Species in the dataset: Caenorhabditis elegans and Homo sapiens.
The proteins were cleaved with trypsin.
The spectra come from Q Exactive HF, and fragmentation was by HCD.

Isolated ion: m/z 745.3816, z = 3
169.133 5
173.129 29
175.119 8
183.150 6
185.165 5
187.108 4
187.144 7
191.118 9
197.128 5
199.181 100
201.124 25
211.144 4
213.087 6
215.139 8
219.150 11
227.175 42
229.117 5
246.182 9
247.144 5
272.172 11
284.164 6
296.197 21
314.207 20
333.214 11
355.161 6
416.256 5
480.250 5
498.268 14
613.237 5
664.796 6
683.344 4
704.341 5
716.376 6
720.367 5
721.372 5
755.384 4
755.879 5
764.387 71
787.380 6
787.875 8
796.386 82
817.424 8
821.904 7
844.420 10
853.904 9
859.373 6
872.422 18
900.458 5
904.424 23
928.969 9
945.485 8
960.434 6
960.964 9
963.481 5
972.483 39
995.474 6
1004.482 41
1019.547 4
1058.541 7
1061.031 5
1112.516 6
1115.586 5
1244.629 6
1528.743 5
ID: LLSLTDPEQLRETEEM(+15.99)SVK (prob. 99%)
PTMs: oxidation on M16; Chemical formula: C94H160N24O36S; Calculated mass: 2233.1148 Da; Error: +3.7 ppm; Bond coverage: 10 of 18; Taxon: Caenorhabditis elegans
Explained peaks: 199.181 is a2; 796.386 is y13^2+; 764.387 is y13-CH4SO^2+; 227.175 is b2; 1004.482 is y17^2+; 972.483 is y17-CH4SO^2+; 173.129 is internal-LS-CO; 201.124 is internal-LS; 904.424 is y15^2+; 296.197 is b3-H2O; 314.207 is b3; 872.422 is y15-CH4SO^2+; 333.214 is y3; 853.904 is y14^2+; 246.182 is y2; 928.969 is y16-CH4SO^2+; 960.964 is y16^2+; 787.875 is y13-NH3^2+; 215.139 is internal-LT; 187.144 is internal-LT-CO; 821.904 is y14-CH4SO^2+; 787.380 is y13-H2O^2+; 995.474 is y17-H2O^2+; 355.161 is internal-PEQ; 213.087 is internal-DP; 480.250 is y4; 197.128 is internal-LT-H2O; 1061.031 is y18^2+; 683.344 is y11^2+; 187.108 is internal-SV